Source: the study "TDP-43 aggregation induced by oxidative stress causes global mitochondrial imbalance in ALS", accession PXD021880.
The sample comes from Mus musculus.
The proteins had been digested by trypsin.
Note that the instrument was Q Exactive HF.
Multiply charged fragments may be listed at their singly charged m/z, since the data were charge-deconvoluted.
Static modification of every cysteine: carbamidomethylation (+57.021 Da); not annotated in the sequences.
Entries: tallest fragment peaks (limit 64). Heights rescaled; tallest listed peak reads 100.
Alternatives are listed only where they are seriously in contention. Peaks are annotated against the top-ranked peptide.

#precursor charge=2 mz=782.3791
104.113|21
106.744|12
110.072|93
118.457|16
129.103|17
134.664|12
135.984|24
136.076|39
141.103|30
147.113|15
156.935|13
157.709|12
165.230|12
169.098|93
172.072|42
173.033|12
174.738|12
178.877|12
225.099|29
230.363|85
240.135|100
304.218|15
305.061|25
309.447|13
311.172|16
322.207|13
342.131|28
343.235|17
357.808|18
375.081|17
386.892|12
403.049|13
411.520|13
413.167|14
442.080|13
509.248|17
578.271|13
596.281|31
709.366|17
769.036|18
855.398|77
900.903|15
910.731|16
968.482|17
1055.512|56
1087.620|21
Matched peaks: 855.398 = y8; 968.482 = y9 +L; 1055.512 = y10 +S; 172.072 = b2 +NG; 509.248 = b5 +LSH; 596.281 = b6 +S; 709.366 = b7 +L; 578.271 = b6-18; 110.072 = Imm-H
Plausible peptides:
#1 NGLSHSLSGFSQSSR (90%)
Mods: none
Share of listed intensity explained: 30%
Bonds covered: 4 of 14
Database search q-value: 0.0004
Source protein: NF-kappa-B-activating protein (Nkap, Q9D0F4)
Location: 52-66
Neutral mass: 1562.744 Da